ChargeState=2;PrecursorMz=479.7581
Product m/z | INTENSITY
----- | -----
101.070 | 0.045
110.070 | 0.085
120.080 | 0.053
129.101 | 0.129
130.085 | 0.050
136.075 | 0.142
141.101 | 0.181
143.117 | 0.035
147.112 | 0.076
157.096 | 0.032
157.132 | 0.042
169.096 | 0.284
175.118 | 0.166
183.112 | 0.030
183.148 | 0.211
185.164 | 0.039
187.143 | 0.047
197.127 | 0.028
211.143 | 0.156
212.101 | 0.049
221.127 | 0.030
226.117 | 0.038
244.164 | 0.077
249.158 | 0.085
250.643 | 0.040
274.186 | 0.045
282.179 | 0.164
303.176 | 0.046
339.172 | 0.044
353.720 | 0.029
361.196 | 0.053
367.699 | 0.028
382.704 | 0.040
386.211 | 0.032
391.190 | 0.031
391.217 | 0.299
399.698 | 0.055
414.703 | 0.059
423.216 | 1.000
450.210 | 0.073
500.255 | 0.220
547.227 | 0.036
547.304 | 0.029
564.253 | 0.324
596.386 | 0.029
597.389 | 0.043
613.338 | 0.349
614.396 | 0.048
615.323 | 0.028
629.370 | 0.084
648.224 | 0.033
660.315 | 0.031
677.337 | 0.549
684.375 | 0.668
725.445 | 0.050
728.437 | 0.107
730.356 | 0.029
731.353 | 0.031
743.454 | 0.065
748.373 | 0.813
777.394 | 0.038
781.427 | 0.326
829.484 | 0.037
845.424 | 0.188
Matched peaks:
175.118	y(1)
303.176	y(2)
450.210	y(3)
564.253	y(4)
677.337	y(5)
339.172	y(5)++
748.373	y(6)
845.424	y(7)
423.216	y(7)++
211.143	b(2)
282.179	b(3)
386.211	y(3)-CH4SO
500.255	y(4)-CH4SO
547.227	y(4)-NH3
613.338	y(5)-CH4SO
660.315	y(5)-NH3
684.375	y(6)-CH4SO
731.353	y(6)-NH3
781.427	y(7)-CH4SO
391.217	y(7)-CH4SO++
414.703	y(7)-NH3++
183.148	a(2)
141.101	int. PA-CO
169.096	int. PA
101.070	immonium Q
Top candidate: LPALNM[Oxidation]QR
Conf.: almost certain
Elemental formula: C40H71N13O12S
Backbone bonds with an ion: 7 of 7
Measured neutral mass: 957.502 Da
Order not fixed by the main ion series: none

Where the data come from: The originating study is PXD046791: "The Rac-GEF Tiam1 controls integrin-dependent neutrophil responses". Sample from Mus musculus. The study asks how the Rac-GEF Tiam1 controls neutrophil adhesion, migration and effector responses. Proteins binding nucleotide-free GST-Rac1-G15A were pulled down from fMLP-stimulated wild type and Tiam1 knockout mouse neutrophils and identified by mass spectrometry. Experimental condition: material: neutrophils; treatment: fMLP; bait GST-Rac1-G15A; extract: GST-Rac1-G15A pull-down, high-pH reversed-phase fractions. Enzyme used for proteolysis: trypsin. Spectra were recorded on Orbitrap Fusion Lumos using HCD fragmentation.